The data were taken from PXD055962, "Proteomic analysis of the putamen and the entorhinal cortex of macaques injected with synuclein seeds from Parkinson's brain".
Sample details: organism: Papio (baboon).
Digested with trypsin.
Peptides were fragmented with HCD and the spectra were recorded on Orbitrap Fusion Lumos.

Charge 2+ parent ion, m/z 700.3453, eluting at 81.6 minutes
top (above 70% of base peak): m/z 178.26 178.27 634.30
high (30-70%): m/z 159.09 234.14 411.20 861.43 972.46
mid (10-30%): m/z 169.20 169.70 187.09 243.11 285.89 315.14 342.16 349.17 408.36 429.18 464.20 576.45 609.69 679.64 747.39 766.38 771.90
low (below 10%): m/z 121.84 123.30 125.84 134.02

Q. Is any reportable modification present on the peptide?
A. Yes, this peptide has cyclisation to pyroglutamate on the N-terminus.

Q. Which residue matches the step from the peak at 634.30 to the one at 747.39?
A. For a gap of 113.09, the match is leucine or isoleucine (L/I), with residue mass 113.08.

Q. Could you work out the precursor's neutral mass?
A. Evaluating 2 × (m/z − 1.00728) gives 1398.676 Da.

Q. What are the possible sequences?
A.
  (-17.03)-QIWQNLGLDDSK (high, 99%)

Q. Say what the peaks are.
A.
m/z 159.09: imm W
m/z 234.14: y2
m/z 243.11: int. QN
m/z 315.14: int. WQ
m/z 349.17: y3
m/z 411.20: b3
m/z 429.18: int. WQN
m/z 464.20: y4
m/z 634.30: y6
m/z 747.39: y7
m/z 766.38: b6
m/z 861.43: y8
m/z 972.46: y9-NH3

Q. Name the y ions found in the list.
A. y2, y3, y4, y6, y7 and y8.

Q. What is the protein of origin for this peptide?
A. Alanine--tRNA ligase (AARS, A0A096NPI6, Papio anubis), residues 154 to 165.